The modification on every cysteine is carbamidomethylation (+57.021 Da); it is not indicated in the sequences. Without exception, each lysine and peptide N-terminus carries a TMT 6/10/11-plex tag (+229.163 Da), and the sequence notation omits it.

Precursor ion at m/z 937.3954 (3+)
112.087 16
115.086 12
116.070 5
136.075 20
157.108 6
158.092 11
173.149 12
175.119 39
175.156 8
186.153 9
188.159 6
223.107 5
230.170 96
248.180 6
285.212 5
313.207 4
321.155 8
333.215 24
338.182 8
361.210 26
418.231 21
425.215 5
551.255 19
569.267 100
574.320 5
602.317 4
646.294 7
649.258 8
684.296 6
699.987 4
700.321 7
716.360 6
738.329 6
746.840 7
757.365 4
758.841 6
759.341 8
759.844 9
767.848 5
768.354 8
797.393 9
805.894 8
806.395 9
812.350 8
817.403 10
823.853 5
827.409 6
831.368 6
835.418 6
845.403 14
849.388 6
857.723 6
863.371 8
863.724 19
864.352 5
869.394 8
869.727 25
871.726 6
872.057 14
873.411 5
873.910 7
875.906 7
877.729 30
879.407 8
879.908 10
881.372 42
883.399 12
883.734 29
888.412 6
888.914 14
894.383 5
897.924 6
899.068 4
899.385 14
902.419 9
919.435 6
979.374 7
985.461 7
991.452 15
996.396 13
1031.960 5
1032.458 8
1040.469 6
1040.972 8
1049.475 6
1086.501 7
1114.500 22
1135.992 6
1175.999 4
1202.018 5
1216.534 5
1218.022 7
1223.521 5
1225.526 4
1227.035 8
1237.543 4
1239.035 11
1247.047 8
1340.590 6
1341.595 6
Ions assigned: {"y1 +R": 175.12, "y2 +Y": 338.18, "y3 +S": 425.22, "y5 +GS": 569.27, "y6 +D": 684.30, "y7 +Q": 812.35, "y14++": 881.37, "b1 +M": 361.21, "b2 +G": 418.23, "b4 +PS": 602.32, "b6 +GG": 716.36, "b7 +E": 845.40, "b8 +G": 902.42, "y1-H2O": 157.11, "y1-NH3": 158.09, "y2-NH3": 321.16, "y5-H2O": 551.26, "y9-H3PO4": 996.40, "y13-H3PO4++": 767.85, "b9-CH4SO": 985.46, "b10-CH4SO": 1114.50, "b12-CH4SO": 1340.59, "a1": 333.22, "a4": 574.32, "a7": 817.40, "immonium R-NH3": 112.09, "immonium Y": 136.08, "tag ion": 230.17, "y13-H3PO4++ 13C": 768.35, "b12-CH4SO 13C": 1341.60}
Matches:
  MGPSGGEGM(+15.99)EPERRDS(+79.97)QDGSSYR (prob. 99%)
Modified residues: oxidation on M9 and phosphorylation on S16; Chemical formula: C105[13C]4H174N34[15N]O46PS2; Calculated mass: 2809.1636 Da; Mass error: +0.3 ppm; Cleavages seen: 13 of 22; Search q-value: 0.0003; Protein's organism: Homo sapiens; Observed mass: 2809.164 Da

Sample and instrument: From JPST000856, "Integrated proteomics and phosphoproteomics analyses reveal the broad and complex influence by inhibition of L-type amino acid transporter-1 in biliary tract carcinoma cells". Organism of origin: Homo sapiens. Conditions of this sample: strain: KKU-055; material: biliary tract cancer cells; extract: IMAC phosphopeptide enrichment. The protease used was trypsin. Measurements were performed with Q Exactive as the instrument.